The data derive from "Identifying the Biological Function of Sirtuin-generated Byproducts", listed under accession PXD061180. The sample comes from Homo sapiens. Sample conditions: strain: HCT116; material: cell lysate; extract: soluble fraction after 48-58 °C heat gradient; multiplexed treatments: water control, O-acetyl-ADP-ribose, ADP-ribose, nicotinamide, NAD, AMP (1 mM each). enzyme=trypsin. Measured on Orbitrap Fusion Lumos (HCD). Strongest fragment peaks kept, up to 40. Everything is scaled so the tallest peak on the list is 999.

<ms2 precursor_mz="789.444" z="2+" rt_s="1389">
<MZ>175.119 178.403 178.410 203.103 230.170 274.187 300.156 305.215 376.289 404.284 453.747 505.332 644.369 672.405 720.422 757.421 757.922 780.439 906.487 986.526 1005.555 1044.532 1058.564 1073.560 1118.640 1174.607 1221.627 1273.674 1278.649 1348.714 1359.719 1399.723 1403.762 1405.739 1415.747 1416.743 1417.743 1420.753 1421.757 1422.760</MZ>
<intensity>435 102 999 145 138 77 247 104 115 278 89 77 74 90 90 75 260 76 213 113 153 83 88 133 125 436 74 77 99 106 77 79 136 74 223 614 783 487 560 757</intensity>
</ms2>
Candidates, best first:
* (tmtpro)-VTSQGEVLVADR (confidence 99%)
Mods: a TMTpro tag on the N-terminus
Molecular formula: C61[13C]7H117N17[15N]2O23
Intensity explained: 29%
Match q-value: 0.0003
Source protein: E3 ubiquitin-protein ligase TRIM32 (TRIM32, Q13049)
Protein positions: 379-390
Organism: Homo sapiens
Measured neutral mass: 1576.873 Da
Specificity: one end was not made by the enzyme
Residues the ladder does not order: G5-E6, V9-D11
What each peak is:
175.119 → y1
305.215 → intact tag
376.289 → a1
404.284 → b1
505.332 → b2
672.405 → y6
720.422 → b4
780.439 → precursor-H2O++
906.487 → b6
986.526 → y9
1005.555 → b7
1073.560 → y10
1118.640 → b8
1174.607 → y11
1403.762 → b11